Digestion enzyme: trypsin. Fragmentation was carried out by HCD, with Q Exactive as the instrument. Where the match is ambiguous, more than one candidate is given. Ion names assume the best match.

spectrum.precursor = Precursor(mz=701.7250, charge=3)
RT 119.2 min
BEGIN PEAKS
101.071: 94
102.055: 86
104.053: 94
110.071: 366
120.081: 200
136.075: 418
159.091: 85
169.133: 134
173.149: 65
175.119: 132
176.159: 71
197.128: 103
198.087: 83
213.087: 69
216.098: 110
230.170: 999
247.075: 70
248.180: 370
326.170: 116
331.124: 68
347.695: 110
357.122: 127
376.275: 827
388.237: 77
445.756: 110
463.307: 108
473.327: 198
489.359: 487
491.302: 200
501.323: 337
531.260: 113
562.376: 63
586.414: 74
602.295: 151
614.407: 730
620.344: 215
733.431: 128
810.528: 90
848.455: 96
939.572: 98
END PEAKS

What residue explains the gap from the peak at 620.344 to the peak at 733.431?
Measured gap 113.087 versus residue mass 113.084: a match to leucine or isoleucine (L/I).

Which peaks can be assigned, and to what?
101.071 [Imm-Q]; 102.055 [Imm-E]; 230.170 [cleaved tag]; 326.170 [internal PVE]; 331.124 [internal SQD]; 376.275 [y1]; 388.237 [b2]; 473.327 [a3]; 491.302 [y2]; 501.323 [b3]; 586.414 [a4]; 614.407 [b4]; 620.344 [y3]; 733.431 [y4]; 810.528 [b6]; 848.455 [y5]; 939.572 [b7]

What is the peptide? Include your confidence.
[+229.1629]-ASLLPVETSQDLEDK[+229.1629] 99%

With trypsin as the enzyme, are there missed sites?
Count: 0.

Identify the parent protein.
Activating transcription factor 7-interacting protein 1 (Atf7ip, Q7TT18), residues 493 to 507.

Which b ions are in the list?
b2, b3, b4, b6 and b7.

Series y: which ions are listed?
y1, y2, y3, y4 and y5.